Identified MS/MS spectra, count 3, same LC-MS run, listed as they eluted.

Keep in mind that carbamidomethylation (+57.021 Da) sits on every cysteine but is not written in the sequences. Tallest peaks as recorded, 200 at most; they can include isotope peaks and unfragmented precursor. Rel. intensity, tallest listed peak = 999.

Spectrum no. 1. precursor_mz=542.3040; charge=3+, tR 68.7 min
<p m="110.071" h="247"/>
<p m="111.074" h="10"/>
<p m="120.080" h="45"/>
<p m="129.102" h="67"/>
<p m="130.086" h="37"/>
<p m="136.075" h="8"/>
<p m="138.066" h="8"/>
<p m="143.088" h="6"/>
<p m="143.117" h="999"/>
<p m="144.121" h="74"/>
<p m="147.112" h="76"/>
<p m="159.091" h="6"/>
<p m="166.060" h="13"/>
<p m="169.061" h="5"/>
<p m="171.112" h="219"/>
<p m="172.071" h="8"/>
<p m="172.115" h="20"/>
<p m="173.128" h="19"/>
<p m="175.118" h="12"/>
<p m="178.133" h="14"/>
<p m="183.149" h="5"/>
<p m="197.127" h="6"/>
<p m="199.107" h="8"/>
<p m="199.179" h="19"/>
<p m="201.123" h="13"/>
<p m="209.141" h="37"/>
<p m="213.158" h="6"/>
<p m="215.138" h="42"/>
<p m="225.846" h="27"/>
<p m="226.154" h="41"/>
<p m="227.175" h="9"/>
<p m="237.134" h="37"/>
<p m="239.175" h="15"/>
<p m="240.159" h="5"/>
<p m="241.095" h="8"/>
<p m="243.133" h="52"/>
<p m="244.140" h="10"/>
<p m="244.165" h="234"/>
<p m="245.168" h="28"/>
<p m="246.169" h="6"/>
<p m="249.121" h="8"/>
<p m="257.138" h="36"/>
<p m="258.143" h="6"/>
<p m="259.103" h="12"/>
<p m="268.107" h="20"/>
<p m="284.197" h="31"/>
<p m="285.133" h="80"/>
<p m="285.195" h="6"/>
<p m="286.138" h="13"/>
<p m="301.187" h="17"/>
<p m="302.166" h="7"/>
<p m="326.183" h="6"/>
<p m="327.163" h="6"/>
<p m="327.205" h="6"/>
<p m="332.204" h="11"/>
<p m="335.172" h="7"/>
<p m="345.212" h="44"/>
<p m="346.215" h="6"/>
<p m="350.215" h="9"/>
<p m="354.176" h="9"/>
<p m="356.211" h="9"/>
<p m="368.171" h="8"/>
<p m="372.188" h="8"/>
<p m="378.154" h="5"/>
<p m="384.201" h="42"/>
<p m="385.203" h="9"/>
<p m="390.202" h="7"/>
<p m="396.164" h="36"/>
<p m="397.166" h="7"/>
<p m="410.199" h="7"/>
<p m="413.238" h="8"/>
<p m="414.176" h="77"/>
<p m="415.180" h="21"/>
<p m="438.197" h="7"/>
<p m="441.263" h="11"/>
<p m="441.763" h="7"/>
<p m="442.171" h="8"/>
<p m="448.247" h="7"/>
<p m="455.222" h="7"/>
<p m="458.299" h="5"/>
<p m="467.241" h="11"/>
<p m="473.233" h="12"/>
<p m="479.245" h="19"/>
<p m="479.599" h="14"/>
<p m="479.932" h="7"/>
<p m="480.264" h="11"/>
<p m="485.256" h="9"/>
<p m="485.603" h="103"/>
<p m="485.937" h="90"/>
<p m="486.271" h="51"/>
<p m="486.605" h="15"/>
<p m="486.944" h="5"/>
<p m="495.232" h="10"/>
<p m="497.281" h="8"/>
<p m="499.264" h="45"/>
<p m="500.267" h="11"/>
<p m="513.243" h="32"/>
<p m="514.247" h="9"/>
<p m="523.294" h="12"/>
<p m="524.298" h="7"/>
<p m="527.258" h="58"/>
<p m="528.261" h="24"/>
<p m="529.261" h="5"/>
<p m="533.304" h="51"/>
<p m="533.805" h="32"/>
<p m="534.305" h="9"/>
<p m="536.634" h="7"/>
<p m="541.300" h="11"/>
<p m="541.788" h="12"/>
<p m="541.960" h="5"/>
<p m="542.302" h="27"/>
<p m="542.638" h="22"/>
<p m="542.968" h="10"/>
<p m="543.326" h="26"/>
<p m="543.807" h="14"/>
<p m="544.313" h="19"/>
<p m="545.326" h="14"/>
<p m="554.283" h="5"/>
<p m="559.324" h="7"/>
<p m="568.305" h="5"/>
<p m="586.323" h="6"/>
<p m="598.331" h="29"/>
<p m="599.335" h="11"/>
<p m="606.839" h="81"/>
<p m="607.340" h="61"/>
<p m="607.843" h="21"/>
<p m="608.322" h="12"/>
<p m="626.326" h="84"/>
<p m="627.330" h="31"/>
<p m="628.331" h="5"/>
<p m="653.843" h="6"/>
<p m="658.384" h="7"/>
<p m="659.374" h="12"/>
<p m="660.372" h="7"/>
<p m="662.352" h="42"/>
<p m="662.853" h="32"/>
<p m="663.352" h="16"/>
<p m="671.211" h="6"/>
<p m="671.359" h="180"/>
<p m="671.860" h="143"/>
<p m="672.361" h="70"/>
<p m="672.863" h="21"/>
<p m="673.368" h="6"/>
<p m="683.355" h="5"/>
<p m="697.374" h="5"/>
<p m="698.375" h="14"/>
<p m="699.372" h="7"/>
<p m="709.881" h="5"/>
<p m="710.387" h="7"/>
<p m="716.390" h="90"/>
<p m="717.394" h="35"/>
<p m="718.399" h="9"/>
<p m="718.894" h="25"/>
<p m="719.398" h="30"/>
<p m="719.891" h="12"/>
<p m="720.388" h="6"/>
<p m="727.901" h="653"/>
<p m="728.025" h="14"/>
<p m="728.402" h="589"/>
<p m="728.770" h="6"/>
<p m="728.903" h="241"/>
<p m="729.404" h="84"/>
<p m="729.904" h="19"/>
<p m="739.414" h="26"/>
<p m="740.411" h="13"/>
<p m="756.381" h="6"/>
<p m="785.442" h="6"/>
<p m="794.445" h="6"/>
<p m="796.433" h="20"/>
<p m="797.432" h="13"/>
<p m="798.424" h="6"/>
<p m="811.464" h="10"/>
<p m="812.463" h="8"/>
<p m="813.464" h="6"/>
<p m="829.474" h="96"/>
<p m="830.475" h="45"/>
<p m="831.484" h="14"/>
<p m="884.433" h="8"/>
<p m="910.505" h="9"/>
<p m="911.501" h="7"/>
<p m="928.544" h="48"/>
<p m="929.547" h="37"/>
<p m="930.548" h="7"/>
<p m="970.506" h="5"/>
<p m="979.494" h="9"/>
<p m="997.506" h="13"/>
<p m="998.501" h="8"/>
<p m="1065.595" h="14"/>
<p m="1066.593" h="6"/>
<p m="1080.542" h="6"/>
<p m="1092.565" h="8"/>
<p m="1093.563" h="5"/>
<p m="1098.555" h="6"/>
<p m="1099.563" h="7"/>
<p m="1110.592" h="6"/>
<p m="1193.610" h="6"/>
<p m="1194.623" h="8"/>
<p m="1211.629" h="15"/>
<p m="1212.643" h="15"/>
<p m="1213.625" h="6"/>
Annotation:
mz,ion
143.117,a2
727.901,y13++
728.402,y13++ isotope
110.071,immonium H
728.903,y13++ 2nd isotope
244.165,y2
171.112,b2
671.359,y12++
671.860,y12++ isotope
485.603,y13+++
829.474,y8
485.937,y13+++ isotope
716.390,y7
729.404,y13++ 3rd isotope
606.839,y11++
285.133,internal FH
414.176,internal EFH
147.112,y1
144.121,a2 isotope
672.361,y12++ 2nd isotope
129.102,y1-H2O
607.340,y11++ isotope
527.258,internal IEFH
243.133,internal IE
486.271,y13+++ 2nd isotope
533.304,y10++
928.544,y9
830.475,y8 isotope
120.080,immonium F
345.212,y3
215.138,internal LT
384.201,internal FHV
662.352,y12-H2O++
226.154,y2-H2O
929.547,y9 isotope
209.141,internal HV-CO
130.086,y1-NH3
237.134,internal HV
396.164,internal EFH-H2O
257.138,internal FH-CO
717.394,y7 isotope
533.805,y10++ isotope
662.853,y12-H2O++ isotope
513.243,internal EFHV
284.197,b3
719.398,y13-H2O++ isotope
245.168,y2 isotope
542.302,parent+++
718.894,y13-H2O++
528.261,internal IEFH isotope
542.638,parent+++ isotope
607.843,y11++ 2nd isotope
672.863,y12++ 3rd isotope
415.180,internal EFH isotope
796.433,b7
172.115,b2 isotope
173.128,internal SL-CO
199.179,internal II-CO
663.352,y12-H2O++ 2nd isotope
486.605,y13+++ 3rd isotope
831.484,y8 2nd isotope
1065.595,y10
698.375,y7-H2O
545.326,y5
797.432,b7 isotope
201.123,internal SL
286.138,internal FH isotope
659.374,y6
259.103,internal GNS
523.294,y14+++
811.464,y8-H2O
542.968,parent+++ 2nd isotope
111.074,immonium H isotope
718.399,y7 2nd isotope
514.247,internal EFHV isotope
534.305,y10++ 2nd isotope
385.203,internal FHV isotope
350.215,internal HVI
227.175,internal II
199.107,internal TP
812.463,y8-H2O isotope
413.238,b4
172.071,internal GN
372.188,internal IGNS
390.202,internal IEF
930.548,y9 2nd isotope
699.372,y7-H2O isotope
660.372,y6 isotope
397.166,internal EFH-H2O isotope
536.634,parent-NH3+++
346.215,y3 isotope
258.143,internal FH-CO isotope
1066.593,y10 isotope
197.127,internal LT-H2O
246.169,y2 2nd isotope
213.158,internal VI
327.205,y3-H2O
813.464,y8-H2O 2nd isotope
529.261,internal IEFH 2nd isotope
458.299,y4
Matches:
1. GIIEFHVIGNSLTPK (near certain, 99%)
Modifications: none
Calculated monoisotopic mass: 1623.8984 Da
Precursor mass error: -5.1 ppm

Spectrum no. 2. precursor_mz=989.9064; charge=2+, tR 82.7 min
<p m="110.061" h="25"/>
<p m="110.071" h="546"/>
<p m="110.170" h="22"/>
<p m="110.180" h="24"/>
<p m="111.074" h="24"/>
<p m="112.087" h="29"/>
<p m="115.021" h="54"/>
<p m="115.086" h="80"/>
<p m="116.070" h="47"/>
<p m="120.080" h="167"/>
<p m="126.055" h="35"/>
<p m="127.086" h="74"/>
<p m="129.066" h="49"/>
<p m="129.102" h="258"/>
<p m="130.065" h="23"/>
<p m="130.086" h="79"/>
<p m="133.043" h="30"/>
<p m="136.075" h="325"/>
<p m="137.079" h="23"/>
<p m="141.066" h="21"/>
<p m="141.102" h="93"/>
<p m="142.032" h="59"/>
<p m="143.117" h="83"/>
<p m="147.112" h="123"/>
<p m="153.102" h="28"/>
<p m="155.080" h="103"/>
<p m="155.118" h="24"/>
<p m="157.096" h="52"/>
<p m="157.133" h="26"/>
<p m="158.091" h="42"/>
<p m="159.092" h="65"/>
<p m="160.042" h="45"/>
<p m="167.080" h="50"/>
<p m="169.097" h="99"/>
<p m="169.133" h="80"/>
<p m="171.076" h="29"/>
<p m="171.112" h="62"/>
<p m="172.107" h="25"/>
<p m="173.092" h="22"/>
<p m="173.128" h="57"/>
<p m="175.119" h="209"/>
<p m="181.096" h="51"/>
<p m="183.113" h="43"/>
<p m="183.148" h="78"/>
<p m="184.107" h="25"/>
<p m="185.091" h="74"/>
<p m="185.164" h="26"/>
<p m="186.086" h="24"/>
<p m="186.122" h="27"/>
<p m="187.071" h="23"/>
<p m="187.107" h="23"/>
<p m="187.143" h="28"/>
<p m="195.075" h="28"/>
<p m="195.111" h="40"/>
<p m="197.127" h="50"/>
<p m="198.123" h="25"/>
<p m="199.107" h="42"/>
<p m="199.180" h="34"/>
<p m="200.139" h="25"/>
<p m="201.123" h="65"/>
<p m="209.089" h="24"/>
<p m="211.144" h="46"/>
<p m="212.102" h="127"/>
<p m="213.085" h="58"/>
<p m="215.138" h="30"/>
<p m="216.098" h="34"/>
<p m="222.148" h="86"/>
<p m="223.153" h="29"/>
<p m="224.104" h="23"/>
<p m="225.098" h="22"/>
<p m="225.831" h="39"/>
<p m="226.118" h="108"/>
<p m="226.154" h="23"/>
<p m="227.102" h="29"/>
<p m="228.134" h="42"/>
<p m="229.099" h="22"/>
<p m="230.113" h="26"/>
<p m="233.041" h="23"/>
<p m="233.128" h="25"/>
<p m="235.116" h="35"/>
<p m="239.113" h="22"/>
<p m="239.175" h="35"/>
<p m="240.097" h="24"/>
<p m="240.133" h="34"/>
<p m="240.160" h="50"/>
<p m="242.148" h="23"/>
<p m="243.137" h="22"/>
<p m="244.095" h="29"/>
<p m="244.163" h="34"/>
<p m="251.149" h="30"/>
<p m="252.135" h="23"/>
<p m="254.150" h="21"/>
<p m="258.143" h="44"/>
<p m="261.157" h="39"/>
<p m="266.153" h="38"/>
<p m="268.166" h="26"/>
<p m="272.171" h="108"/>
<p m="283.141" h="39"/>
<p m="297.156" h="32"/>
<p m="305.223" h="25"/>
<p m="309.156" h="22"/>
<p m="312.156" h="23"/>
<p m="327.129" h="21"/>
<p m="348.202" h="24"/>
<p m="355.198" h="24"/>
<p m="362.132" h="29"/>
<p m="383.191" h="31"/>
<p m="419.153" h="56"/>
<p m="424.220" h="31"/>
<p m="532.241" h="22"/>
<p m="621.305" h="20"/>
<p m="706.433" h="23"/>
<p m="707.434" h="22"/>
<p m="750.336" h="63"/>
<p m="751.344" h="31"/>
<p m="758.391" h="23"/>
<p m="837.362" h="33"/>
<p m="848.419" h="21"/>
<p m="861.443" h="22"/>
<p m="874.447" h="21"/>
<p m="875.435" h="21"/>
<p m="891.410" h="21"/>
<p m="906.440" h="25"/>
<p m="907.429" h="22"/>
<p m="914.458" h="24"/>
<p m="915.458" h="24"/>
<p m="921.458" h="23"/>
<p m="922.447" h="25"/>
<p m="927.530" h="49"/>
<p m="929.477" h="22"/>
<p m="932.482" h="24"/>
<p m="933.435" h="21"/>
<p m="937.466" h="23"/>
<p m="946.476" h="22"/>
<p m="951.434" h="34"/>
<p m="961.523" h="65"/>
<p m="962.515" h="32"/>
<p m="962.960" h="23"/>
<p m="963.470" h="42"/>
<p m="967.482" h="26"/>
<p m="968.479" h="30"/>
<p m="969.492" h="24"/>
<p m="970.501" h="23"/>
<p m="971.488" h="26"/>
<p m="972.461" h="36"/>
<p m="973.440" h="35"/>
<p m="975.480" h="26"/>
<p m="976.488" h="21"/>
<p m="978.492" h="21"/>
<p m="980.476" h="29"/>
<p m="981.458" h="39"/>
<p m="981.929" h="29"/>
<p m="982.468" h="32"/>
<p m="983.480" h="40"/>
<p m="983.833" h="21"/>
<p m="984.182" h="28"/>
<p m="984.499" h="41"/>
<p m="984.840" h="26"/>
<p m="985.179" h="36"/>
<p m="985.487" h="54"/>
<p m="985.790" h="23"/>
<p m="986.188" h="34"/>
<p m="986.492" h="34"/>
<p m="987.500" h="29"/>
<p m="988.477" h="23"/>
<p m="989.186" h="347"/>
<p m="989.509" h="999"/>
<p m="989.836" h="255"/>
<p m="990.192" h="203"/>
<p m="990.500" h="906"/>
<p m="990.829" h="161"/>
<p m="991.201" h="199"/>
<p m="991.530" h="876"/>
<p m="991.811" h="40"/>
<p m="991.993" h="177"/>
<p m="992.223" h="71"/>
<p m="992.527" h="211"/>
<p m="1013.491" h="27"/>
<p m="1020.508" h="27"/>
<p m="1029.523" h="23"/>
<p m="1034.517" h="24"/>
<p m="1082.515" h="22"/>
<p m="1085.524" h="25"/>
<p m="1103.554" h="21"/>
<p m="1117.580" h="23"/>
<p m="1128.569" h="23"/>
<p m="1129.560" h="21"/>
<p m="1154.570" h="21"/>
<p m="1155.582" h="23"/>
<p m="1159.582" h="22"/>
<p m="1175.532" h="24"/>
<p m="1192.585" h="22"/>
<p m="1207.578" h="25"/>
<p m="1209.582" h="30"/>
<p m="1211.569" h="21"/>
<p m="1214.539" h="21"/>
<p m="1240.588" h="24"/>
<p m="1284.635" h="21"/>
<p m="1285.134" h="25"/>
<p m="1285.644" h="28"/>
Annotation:
mz,ion
136.075,immonium Y
129.102,y1-H2O
120.080,immonium F
147.112,y1
130.086,y1-NH3
750.336,y6
419.153,b4
261.157,y2
951.434,y8
837.362,y7
424.220,y3
751.344,y6 isotope
171.076,a2
362.132,b3
137.079,immonium Y isotope
532.241,b5
Matches:
1. (pyro)-QSYGLSM(ox)DFNSPNDYNK (very likely, 90%)
Modifications: cyclisation to pyroglutamate on the N-terminus and oxidation on M7
Calculated monoisotopic mass: 1977.8051 Da
Precursor mass error: -3.4 ppm

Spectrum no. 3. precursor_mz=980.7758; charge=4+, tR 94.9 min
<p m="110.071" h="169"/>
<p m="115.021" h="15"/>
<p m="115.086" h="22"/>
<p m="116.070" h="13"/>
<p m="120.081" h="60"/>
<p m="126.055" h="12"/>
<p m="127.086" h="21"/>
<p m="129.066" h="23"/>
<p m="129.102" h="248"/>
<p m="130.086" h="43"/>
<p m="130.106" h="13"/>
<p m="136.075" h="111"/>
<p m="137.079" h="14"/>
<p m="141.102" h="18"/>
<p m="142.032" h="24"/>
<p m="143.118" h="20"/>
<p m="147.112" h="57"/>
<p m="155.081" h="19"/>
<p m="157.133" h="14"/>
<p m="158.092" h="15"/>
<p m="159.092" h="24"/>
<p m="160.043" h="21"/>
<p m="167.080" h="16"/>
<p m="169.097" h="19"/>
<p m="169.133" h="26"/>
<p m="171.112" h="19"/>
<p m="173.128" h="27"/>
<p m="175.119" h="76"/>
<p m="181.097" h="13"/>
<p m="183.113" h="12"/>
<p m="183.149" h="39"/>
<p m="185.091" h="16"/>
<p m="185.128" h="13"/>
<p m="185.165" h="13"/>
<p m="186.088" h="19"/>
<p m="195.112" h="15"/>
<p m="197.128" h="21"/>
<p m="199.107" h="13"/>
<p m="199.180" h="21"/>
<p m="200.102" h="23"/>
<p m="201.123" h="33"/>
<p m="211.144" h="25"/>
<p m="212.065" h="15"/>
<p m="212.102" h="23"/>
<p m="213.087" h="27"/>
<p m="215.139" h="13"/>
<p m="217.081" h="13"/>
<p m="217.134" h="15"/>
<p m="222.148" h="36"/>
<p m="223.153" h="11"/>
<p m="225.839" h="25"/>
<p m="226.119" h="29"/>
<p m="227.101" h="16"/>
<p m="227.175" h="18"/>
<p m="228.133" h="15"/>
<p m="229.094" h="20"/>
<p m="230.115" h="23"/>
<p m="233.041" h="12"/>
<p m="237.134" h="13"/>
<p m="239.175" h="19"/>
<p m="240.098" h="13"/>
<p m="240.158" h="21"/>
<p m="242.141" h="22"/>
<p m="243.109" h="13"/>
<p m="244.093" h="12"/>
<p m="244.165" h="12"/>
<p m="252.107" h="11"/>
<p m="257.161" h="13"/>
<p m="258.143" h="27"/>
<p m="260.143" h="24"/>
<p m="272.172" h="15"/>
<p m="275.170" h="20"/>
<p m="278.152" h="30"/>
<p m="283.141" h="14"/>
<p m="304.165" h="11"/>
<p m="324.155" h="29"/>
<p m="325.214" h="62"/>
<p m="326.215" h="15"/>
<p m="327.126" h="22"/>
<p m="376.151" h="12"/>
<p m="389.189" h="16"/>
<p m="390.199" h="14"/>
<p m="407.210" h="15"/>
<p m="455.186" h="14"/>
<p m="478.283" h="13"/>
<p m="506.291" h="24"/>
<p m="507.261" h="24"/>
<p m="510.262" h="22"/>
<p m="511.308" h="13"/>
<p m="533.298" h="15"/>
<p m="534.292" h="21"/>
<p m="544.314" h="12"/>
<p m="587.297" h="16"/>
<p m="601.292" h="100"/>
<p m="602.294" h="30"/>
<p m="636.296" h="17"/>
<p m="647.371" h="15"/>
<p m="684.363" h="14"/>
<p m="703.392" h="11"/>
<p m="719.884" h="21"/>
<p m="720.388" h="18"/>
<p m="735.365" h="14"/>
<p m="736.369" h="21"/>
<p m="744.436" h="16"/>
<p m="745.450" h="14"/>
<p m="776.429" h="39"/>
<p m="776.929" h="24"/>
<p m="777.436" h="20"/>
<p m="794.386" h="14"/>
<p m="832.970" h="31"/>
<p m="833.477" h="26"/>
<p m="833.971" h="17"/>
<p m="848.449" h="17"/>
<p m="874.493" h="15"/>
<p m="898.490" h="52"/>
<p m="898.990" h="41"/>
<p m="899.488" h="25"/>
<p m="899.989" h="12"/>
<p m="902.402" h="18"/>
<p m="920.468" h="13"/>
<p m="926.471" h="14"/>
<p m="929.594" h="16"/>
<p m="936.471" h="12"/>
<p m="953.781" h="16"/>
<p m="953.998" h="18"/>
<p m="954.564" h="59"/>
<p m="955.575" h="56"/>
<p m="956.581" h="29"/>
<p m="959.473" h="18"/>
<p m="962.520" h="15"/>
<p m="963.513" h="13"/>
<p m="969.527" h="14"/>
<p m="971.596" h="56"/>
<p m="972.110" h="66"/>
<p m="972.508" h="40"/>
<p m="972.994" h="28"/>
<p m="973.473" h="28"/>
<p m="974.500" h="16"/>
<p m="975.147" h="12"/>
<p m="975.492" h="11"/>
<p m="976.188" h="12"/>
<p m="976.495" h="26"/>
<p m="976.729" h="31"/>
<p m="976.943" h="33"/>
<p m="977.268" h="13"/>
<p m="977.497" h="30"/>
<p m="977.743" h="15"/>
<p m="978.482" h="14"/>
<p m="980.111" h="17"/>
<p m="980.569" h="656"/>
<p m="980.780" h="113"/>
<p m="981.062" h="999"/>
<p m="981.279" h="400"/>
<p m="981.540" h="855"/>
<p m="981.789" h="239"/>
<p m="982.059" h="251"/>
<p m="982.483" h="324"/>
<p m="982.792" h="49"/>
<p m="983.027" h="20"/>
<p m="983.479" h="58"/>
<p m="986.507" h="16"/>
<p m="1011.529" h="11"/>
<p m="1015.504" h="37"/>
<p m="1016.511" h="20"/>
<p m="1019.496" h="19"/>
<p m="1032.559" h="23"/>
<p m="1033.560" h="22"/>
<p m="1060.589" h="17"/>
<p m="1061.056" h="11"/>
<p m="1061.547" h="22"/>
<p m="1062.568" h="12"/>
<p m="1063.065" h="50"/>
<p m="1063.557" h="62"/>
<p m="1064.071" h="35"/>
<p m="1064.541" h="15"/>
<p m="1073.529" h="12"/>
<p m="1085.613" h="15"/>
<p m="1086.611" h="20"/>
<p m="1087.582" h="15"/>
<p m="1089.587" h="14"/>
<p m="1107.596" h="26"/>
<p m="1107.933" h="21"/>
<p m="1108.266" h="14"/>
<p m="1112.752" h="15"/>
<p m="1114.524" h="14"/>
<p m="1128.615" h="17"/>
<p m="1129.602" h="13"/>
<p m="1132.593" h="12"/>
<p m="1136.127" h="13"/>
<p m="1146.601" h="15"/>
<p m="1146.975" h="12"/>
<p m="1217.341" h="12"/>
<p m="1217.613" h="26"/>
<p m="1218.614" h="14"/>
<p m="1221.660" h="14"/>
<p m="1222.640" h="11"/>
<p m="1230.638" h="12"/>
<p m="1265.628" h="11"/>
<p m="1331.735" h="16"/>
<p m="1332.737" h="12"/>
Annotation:
mz,ion
129.102,y1-H2O
110.071,immonium H
980.780,parent++++
601.292,y5
1063.557,y19++ isotope
120.081,immonium F
147.112,y1
898.490,b15++
1063.065,y19++
130.086,y1-NH3
898.990,b15++ isotope
776.429,b13++
1015.504,y9
832.970,b14++
602.294,y5 isotope
324.155,internal PPE
258.143,y2-NH3
833.477,b14++ isotope
899.488,b15++ 2nd isotope
260.143,b2
776.929,b13++ isotope
719.884,b12++
534.292,internal PPEPI
736.369,b6
275.170,y2
1016.511,y9 isotope
777.436,b13++ 2nd isotope
720.388,b12++ isotope
833.971,b14++ 2nd isotope
647.371,internal PPEPII
407.210,b3
455.186,internal PNDQ
1221.660,b21++
684.363,b11++
390.199,y3
257.161,y2-H2O
130.106,y1-H2O isotope
899.989,b15++ 3rd isotope
Matches:
1. MKFSEIPQRLHALLMPPEPIIINHVISVDPNDQK (very likely, 90%)
Modifications: none
Calculated monoisotopic mass: 3919.0852 Da
Precursor mass error: -2.8 ppm

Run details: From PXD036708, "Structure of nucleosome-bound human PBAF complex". Source species: Homo sapiens. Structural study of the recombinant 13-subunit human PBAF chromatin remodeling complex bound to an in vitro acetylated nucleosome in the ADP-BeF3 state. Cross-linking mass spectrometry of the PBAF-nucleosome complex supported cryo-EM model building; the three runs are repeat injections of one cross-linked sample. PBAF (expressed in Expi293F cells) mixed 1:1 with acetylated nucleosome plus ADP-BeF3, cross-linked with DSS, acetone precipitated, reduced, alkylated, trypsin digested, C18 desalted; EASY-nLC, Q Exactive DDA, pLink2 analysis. Sample details: strain: Expi293F; material: purified recombinant PBAF complex bound to acetylated nucleosome; treatment: DSS cross-linking with ADP-BeF3. The proteins had been digested by trypsin. Acquisition details: instrument Q Exactive, fragmentation HCD.